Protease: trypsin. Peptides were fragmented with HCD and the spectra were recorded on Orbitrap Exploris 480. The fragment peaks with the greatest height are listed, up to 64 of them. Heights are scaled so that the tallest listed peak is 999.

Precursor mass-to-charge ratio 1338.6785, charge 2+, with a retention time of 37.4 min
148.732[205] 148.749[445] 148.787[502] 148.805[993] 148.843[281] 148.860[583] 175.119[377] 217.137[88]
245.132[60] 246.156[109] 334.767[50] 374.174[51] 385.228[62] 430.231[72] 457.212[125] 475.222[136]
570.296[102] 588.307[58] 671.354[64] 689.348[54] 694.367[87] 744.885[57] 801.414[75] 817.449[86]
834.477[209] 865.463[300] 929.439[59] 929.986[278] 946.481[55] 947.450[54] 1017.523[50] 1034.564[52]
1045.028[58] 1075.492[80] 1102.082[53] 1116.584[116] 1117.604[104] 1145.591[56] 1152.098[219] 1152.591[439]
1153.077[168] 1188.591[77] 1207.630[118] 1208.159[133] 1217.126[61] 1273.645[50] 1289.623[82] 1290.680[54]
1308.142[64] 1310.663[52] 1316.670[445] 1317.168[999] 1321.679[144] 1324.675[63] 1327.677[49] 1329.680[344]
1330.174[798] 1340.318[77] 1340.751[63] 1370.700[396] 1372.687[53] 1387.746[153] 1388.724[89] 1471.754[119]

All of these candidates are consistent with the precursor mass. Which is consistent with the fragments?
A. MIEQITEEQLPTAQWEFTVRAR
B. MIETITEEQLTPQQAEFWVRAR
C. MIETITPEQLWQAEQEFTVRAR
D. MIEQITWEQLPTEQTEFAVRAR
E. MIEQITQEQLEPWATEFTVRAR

B, MIETITEEQLTPQQAEFWVRAR. The matched b and y ions number 5 for A, 21 for B, 9 for C, 5 for D and 5 for E.

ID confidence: 99%
Marked peaks: 175.119 [y1] | 217.137 [a2] | 245.132 [b2] | 246.156 [y2] | 374.174 [b3] | 385.228 [y3-NH3] | 457.212 [b4-H2O] | 475.222 [b4] | 570.296 [b5-H2O] | 588.307 [b5] | 671.354 [b6-H2O] | 689.348 [b6] | 694.367 [y11 2+] | 744.885 [y12 2+] | 817.449 [y6-NH3] | 834.477 [y6] | 865.463 [y14 2+] | 929.439 [b8-H2O] | 929.986 [y15 2+] | 946.481 [y7-NH3] | 947.450 [b8] | 1017.523 [y8-NH3] | 1034.564 [y8] | 1045.028 [y17 2+] | 1075.492 [b9] | 1145.591 [y9-NH3] | 1152.098 [y19 2+] | 1152.591 [y19 2+ iso1] | 1188.591 [b10] | 1207.630 [y20-H2O 2+] | 1273.645 [y10-NH3] | 1289.623 [b11] | 1290.680 [y10] | 1329.680 [prec-H2O 2+] | 1330.174 [prec-NH3 2+] | 1370.700 [y11-NH3] | 1387.746 [y11] | 1471.754 [y12-NH3]